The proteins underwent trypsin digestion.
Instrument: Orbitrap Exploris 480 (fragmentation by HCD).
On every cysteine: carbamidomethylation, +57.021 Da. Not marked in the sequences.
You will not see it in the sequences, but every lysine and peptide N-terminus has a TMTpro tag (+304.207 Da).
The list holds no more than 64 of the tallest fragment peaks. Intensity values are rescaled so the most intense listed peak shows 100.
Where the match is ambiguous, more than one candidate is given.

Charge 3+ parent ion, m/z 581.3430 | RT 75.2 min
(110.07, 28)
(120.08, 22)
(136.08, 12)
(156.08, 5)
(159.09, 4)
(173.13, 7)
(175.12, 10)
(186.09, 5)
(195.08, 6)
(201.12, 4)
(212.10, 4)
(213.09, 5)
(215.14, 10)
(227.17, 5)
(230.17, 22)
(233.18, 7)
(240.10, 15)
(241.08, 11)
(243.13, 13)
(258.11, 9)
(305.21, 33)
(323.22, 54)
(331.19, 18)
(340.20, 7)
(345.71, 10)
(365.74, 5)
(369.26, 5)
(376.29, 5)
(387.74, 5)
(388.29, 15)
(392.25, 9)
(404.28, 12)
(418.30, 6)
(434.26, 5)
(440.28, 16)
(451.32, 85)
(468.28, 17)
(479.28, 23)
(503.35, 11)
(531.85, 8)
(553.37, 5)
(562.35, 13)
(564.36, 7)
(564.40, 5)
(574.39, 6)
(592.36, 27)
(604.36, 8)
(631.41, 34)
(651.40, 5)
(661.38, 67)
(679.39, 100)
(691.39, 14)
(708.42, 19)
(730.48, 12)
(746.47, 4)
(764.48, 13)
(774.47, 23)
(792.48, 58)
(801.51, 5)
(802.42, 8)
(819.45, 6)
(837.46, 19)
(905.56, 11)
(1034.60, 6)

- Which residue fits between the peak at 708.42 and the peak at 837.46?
  gap=129.04; residue=glutamate (E); residue mass=129.04

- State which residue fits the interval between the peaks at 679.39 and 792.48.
  Observed 113.09, residue mass 113.08, matched to leucine or isoleucine (L/I).

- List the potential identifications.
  {"SSISILEQEK": 0.99}

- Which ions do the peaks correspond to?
  173.13 = int(SI-28) | 201.12 = int(SI) | 215.14 = int(LE-28) | 227.17 = int(IL) | 240.10 = int(EQ-18) | 243.13 = int(LE) | 258.11 = int(EQ) | 305.21 = whole tag | 345.71 = y(3)-18^2+ | 392.25 = b(1) | 451.32 = y(1) | 479.28 = b(2) | 562.35 = y(2)-18 | 564.36 = a(3) | 592.36 = b(3) | 651.40 = a(4) | 661.38 = b(4)-18 | 679.39 = b(4) | 691.39 = y(3)-17 | 708.42 = y(3) | 764.48 = a(5) | 774.47 = b(5)-18 | 792.48 = b(5) | 819.45 = y(4)-18 | 837.46 = y(4) | 905.56 = b(6) | 1034.60 = b(7)

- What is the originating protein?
  Alpha-L-iduronidase (IDUA, P35475), residues 268 to 277.

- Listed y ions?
  y1, y3 and y4.